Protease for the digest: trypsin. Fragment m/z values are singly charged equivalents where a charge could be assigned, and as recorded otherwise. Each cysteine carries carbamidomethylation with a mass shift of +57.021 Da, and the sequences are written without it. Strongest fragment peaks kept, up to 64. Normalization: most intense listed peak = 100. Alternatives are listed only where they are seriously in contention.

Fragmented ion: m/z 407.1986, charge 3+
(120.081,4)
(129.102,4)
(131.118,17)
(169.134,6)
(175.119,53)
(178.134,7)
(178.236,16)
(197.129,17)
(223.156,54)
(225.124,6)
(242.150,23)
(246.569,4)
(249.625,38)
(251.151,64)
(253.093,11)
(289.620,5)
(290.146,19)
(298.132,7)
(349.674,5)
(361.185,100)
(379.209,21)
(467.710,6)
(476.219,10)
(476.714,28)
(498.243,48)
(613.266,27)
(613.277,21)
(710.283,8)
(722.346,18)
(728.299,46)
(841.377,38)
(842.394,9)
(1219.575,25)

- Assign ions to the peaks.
  175.119 = y1; 290.146 = y2; 361.185 = y3; 498.243 = y4; 249.625 = y4(2+); 613.266 = y5; 728.299 = y6; 841.377 = y7; 251.151 = b2; 379.209 = b3; 722.346 = b6; 298.132 = y5-H2O(2+); 710.283 = y6-H2O; 476.219 = y8-H2O(2+); 476.714 = y8-NH3(2+); 223.156 = a2; 1219.575 = precursor; 242.150 = internal-LQ; 253.093 = internal-DH

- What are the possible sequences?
  HLQLN(deam)DHADR
Confidence: 99%
Other contenders: none close